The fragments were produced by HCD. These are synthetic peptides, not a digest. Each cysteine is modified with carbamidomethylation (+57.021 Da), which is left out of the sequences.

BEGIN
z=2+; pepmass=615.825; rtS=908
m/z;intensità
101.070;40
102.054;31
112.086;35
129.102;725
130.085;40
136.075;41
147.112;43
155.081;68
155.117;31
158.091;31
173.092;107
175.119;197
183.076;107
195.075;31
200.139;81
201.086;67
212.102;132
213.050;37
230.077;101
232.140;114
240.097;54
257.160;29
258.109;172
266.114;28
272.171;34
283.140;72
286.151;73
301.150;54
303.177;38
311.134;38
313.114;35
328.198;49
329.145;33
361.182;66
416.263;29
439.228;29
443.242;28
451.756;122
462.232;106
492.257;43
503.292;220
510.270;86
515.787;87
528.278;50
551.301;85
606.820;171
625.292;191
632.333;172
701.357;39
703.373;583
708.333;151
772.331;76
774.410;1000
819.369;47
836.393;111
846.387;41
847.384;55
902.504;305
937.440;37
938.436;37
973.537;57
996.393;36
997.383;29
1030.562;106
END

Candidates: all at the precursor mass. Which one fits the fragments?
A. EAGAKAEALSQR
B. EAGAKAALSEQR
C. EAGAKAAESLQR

Chosen: C (EAGAKAAESLQR).

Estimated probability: 0.99
Labelled peaks:
immonium Q	101.070
a1	102.054
immonium R-NH3	112.086
y1-NH3	158.091
a2	173.092
y1	175.119
b2-H2O	183.076
int AK	200.139
b2	201.086
b3-H2O	240.097
int GAK	257.160
b3	258.109
y2-NH3	286.151
a4	301.150
y2	303.177
b4-H2O	311.134
int AGAK	328.198
b4	329.145
y3	416.263
b5-H2O	439.228
y8-NH3++	443.242
y8++	451.756
y4	503.292
b6-H2O	510.270
y10++	515.787
b6	528.278
y11++	551.301
prec-H2O++	606.820
y5	632.333
y6	703.373
y7	774.410
y8	902.504
y9	973.537
y10	1030.562